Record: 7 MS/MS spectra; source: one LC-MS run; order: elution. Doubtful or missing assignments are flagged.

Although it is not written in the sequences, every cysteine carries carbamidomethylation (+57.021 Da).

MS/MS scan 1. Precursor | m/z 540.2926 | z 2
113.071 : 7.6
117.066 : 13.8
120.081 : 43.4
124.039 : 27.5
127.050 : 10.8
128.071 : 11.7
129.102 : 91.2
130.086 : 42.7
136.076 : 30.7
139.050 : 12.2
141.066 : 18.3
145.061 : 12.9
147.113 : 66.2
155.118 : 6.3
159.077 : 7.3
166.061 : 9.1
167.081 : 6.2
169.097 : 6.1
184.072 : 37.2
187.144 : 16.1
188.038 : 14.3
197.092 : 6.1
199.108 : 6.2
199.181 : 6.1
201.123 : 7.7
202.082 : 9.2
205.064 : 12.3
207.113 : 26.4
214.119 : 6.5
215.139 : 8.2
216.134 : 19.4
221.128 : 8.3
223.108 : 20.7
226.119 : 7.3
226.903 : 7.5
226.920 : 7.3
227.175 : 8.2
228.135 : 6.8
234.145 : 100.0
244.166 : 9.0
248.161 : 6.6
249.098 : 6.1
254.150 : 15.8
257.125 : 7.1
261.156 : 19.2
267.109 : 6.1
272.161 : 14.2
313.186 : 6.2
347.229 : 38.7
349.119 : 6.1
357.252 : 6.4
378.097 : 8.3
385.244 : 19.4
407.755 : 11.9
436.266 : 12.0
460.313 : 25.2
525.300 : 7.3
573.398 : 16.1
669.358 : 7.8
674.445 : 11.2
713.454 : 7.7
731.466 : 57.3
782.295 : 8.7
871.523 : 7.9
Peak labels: 117.066 is a2+, 127.050 is b2-H2O+, 129.102 is y1-H2O+, 130.086 is y1-NH3+, 141.066 is int(GT-H2O), 145.061 is b2+, 147.113 is y1+, 159.077 is int(GT), 184.072 is b3-H2O+, 187.144 is int(TL-CO), 199.181 is int(LL-CO), 201.123 is int(IS), 202.082 is b3+, 205.064 is int(GM(+15.99)), 215.139 is int(TL), 216.134 is y2-H2O+, 227.175 is int(LL), 234.145 is y2+, 254.150 is int(GTL-H2O), 272.161 is int(GTL), 347.229 is y3+, 349.119 is b4+, 385.244 is int(GTLL), 460.313 is y4+, 573.398 is y5+, 669.358 is b8-CH4SO+, 674.445 is y6+, 713.454 is y7-H2O+, 731.466 is y7+, 871.523 is y9-CH4SO+
ID: GSGM(+15.99)GTLLISK (50%); alternatively GSGM(+15.99)GTLLLSK (50%)
Mass alone cannot separate the I and L versions.

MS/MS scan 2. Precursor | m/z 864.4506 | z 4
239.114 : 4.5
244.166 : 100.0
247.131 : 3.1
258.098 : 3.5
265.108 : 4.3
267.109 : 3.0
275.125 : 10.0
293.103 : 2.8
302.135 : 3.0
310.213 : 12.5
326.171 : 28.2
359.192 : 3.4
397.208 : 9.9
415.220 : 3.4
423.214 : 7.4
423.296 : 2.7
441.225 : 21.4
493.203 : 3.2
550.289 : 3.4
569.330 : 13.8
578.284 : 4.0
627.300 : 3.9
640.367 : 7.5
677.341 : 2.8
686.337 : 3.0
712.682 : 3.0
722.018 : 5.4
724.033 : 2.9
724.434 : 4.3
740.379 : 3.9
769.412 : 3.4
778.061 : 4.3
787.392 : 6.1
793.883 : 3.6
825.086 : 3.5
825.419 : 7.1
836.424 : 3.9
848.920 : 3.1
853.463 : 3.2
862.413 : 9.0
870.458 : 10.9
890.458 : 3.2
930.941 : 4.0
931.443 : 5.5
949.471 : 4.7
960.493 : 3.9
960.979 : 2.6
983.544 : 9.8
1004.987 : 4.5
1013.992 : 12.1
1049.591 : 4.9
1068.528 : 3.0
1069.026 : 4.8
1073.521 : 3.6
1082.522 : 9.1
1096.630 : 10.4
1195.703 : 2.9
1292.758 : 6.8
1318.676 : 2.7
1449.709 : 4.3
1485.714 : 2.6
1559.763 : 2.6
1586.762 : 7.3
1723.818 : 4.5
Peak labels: 239.114 is int(HT), 244.166 is y2+, 247.131 is int(HH-CO), 267.109 is int(EH), 275.125 is int(HH), 302.135 is int(TEA), 310.213 is int(PVL), 397.208 is int(VAPE), 415.220 is int(LTEA), 423.214 is b3-H2O+, 423.296 is int(PVLL), 441.225 is b3+, 493.203 is int(PEEH), 550.289 is a4+, 578.284 is b4+, 722.018 is b17+++, 787.392 is b19+++, 825.086 is b20+++, 825.419 is b20+++ iso1, 836.424 is b13++, 949.471 is b15++, 1004.987 is b16-H2O++, 1013.992 is b16++, 1073.521 is b17-H2O++, 1082.522 is b17++
ID: IW(+3.99)HHTFYNELRVAPEEHPVLLTEAPLNPK (40%); alternatively anything else (60%)

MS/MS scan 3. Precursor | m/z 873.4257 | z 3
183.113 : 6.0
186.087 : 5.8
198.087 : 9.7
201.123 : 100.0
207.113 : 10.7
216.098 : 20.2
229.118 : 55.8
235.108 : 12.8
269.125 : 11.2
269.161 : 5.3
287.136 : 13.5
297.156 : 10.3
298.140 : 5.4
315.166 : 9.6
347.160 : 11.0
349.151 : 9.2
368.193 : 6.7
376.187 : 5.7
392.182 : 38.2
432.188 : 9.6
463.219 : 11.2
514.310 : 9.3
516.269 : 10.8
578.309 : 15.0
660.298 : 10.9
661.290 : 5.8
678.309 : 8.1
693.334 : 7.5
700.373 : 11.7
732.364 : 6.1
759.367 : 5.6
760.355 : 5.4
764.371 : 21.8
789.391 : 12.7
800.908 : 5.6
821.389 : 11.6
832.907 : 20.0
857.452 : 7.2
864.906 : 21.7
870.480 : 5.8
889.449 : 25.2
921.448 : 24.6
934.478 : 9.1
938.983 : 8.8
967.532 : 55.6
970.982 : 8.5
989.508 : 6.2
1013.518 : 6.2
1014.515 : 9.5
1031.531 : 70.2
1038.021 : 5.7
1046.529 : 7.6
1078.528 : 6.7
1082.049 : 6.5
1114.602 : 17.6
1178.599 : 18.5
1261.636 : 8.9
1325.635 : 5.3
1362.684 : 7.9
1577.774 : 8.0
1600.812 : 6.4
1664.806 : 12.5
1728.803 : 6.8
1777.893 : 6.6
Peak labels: nothing assigned
ID: unknown

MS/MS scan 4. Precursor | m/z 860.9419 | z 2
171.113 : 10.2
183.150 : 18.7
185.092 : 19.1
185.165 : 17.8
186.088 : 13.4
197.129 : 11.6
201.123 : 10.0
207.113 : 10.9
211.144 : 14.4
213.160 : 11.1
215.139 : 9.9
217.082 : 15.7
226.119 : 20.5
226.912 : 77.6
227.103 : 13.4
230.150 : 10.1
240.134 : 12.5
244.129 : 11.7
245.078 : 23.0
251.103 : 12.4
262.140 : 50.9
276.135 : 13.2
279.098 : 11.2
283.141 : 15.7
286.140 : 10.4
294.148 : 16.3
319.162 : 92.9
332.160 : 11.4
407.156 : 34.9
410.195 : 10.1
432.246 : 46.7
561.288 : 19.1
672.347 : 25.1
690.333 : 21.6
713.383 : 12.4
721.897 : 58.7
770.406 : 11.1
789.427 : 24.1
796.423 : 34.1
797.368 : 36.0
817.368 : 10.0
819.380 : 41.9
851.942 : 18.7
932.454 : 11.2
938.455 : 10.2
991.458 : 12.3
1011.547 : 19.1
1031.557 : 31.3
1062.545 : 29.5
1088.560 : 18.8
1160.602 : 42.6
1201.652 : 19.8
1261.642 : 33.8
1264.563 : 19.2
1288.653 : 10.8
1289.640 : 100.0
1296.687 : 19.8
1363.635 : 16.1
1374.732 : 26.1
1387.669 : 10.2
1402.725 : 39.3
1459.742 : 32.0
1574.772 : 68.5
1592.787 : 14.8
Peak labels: 171.113 is int(LG), 244.129 is y2-H2O+, 251.103 is a2+, 262.140 is y2+, 279.098 is b2+, 286.140 is int(LGD), 319.162 is y3+, 407.156 is b3+, 410.195 is y7++, 432.246 is y4+, 561.288 is y5+, 690.333 is y6+, 713.383 is y12-NH3++, 721.897 is y12++, 770.406 is y13-H2O++, 789.427 is b6+, 819.380 is y7+, 851.942 is p-H2O++, 932.454 is y8+, 1031.557 is b8+, 1088.560 is y9+, 1160.602 is b9+, 1201.652 is y10+, 1261.642 is a10+, 1289.640 is b10+, 1374.732 is a11+, 1402.725 is b11+, 1459.742 is b12+, 1574.772 is b13+
ID: YN(+0.98)QILRIEEELGDK (99%)

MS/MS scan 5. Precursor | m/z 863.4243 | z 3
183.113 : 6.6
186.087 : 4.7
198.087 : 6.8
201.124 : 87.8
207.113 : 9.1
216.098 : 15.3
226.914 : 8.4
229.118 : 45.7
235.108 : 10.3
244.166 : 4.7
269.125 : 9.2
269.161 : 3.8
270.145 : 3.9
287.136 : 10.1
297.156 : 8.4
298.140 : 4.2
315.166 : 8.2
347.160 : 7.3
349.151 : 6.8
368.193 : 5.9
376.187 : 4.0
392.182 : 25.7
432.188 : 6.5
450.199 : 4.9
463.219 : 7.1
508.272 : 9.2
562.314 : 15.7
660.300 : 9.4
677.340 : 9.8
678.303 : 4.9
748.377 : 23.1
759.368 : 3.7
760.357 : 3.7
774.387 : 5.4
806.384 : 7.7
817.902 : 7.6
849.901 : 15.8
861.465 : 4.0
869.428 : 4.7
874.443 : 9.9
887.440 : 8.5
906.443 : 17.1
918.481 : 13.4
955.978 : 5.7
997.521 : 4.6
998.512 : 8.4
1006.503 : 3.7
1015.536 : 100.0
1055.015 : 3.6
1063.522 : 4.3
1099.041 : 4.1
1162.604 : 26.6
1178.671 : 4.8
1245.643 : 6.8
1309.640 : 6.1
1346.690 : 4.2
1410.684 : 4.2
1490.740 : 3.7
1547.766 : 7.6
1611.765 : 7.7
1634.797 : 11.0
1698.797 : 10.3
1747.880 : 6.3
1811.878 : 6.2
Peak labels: nothing assigned
ID: unknown

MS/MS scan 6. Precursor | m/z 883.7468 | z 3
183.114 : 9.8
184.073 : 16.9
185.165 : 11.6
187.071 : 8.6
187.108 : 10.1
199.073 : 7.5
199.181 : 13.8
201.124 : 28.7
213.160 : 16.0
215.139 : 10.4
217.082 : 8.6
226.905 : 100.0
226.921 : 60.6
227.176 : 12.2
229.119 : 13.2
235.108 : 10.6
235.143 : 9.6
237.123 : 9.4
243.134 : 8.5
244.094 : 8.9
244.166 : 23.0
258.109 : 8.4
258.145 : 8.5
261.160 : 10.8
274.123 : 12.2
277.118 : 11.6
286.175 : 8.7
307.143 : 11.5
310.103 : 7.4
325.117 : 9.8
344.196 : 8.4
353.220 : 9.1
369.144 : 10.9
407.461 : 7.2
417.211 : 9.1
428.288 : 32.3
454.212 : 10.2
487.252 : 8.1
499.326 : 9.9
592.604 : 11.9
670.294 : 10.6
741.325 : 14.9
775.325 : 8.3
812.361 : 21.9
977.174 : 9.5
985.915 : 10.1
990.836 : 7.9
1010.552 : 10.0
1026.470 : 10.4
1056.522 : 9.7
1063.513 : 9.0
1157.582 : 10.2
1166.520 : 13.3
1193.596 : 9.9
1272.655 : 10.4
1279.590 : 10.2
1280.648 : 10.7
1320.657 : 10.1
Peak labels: 286.175 is b3+, 307.143 is y2+, 454.212 is y3+, 670.294 is y5+, 741.325 is y6+, 812.361 is y7+, 1026.470 is y9+, 1063.513 is b11+, 1166.520 is y11-CH4SO+
ID: TAIANAGYTAEIEIGM(+15.99)DVAASEFCK selected as M+1 (90%)

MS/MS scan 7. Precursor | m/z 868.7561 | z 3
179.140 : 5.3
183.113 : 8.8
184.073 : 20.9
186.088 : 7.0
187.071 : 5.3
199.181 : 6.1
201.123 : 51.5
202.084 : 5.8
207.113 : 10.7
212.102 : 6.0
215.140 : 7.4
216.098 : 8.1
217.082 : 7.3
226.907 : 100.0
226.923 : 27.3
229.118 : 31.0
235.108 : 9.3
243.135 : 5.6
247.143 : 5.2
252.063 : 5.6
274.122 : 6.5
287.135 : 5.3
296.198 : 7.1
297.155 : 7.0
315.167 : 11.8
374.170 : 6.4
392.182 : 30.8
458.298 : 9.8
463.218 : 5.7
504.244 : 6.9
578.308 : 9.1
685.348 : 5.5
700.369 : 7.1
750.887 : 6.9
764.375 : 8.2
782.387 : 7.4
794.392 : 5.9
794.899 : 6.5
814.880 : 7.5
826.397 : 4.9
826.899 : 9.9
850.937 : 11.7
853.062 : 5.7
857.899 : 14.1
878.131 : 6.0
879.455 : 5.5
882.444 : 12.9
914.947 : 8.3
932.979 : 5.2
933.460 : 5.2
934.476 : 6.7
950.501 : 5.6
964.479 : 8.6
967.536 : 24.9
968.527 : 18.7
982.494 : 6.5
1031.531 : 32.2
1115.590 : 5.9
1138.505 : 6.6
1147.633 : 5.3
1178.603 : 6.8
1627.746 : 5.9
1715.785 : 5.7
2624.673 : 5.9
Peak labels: 184.073 is int(SGG-H2O), 201.123 is a2+, 202.084 is int(SGG), 229.118 is b2+, 287.135 is int(ANT), 297.155 is int(NTV-H2O), 315.167 is int(NTV), 374.170 is b3-H2O+, 392.182 is b3+, 463.218 is b4+, 578.308 is y4+, 700.369 is y6-CH4SO+, 764.375 is y6+, 857.899 is y16++, 934.476 is y8+, 967.536 is y9-CH4SO+, 1031.531 is y9+, 1627.746 is y15+
ID: DLYANTVLSGGSTMYPGIADRM(+15.99)QK (85%); alternatively anything else (15%)

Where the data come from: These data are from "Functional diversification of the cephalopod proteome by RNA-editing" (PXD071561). The sample is from Doryteuthis pealeii. The study examines how extensive ADAR-mediated RNA editing in the squid Doryteuthis pealeii diversifies its proteome. Recoded peptides were measured by quantitative proteomics, together with acetylation, ADP-ribosylation and ubiquitin enrichments and matching abundance runs, to assess effects on protein stability, localization, modifications and activity. Multi-protease digestion; acetyl-lysine, ADP-ribosylation remnant (snake venom phosphodiesterase) and ubiquitin remnant enrichments with matching abundance runs; LC-MS/MS on an Orbitrap Exploris 480. The sample was digested using trypsin. Data were collected with HCD fragmentation on Orbitrap Exploris 480.